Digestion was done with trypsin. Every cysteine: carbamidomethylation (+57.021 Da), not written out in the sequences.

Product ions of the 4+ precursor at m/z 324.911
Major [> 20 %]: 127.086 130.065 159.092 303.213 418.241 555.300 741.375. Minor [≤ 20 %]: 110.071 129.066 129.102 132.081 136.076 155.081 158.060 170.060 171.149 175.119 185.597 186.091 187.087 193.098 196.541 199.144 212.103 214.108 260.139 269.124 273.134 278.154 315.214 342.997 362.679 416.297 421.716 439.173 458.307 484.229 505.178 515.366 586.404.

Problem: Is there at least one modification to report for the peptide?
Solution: Nope.

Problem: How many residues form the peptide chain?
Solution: A total of 10 residues.

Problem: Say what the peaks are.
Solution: y2 (303.213); y4 (555.300); Imm-W (159.092); a2 (127.086); y5 (741.375); y3 (418.241); y1 (175.119); Imm-H (110.071); y4^2+ (278.154); b2 (155.081); b3 (269.124); internal PN (212.103); y5-NH3^2+ (362.679); internal WHD (439.173); y6^2+ (421.716)

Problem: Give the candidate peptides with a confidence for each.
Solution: GPNWTWHDKR
Confidence in the match: confident, 99%